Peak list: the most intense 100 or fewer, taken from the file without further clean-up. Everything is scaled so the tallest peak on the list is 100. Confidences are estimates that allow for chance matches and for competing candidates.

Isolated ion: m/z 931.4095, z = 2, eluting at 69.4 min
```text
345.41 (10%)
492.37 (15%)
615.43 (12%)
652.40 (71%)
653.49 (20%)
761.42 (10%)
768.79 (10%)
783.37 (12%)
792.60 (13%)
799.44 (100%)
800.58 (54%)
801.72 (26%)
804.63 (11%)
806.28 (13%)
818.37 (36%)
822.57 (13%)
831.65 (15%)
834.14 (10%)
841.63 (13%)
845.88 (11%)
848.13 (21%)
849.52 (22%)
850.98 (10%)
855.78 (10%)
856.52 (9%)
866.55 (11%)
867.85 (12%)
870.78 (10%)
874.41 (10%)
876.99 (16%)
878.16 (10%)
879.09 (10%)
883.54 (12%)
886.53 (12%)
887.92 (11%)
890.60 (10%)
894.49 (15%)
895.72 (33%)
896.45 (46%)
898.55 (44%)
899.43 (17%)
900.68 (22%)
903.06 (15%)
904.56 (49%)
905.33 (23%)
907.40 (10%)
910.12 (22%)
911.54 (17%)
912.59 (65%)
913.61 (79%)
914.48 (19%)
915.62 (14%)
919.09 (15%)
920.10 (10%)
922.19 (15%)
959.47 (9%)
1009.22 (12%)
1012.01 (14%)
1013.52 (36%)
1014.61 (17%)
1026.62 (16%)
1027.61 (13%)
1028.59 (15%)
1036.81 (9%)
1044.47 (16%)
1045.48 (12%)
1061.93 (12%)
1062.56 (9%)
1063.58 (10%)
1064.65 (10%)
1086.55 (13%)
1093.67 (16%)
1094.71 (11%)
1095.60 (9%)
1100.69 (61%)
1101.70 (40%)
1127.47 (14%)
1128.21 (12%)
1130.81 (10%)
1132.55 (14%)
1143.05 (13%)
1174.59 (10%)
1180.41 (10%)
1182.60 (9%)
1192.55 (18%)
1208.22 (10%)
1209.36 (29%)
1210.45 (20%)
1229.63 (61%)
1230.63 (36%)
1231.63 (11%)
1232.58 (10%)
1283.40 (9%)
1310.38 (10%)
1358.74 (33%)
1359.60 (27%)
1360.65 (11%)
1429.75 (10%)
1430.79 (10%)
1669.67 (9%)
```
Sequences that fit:
#1 MEGNAEESTLFC[Carbamidomethyl]FAVR selected as M+1 (tentative, 55%)
#2 MEGN[Deamidated]AEESTLFC[Carbamidomethyl]FAVR (speculative, 25%)
Either deamidation, or the instrument picked a heavier isotope.
Annotated peaks for the leading candidate: 345.41: y3 | 492.37: y4 | 615.43: y10^2 or b6-NH3 | 652.40: y5 | 653.49: y5 M+1 | 761.42: b7 | 799.44: y6 | 800.58: y6 M+1 | 894.49: y7-H2O | 912.59: y7 | 922.19: p-H2O^2 | 1013.52: y8 | 1014.61: y8 M+1 | 1044.47: b10-H2O | 1062.56: b10 | 1100.69: y9 | 1101.70: y9 M+1 | 1192.55: b11-NH3 | 1209.36: b11 | 1210.45: b11 M+1 | 1229.63: y10 | 1230.63: y10 M+1 | 1358.74: y11 | 1359.60: y11 M+1 | 1429.75: y12 | 1430.79: y12 M+1 | 1669.67: b15-NH3

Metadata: The sample material stems from Mus musculus. Recorded for this sample: run type: fraction series; material: brain; extract: whole proteome, in-gel tryptic digest; fraction: 3. For digestion, trypsin was used. Run on LTQ Orbitrap, fragmented with CID. MS2 resolution: low (0.5 m/z tolerance).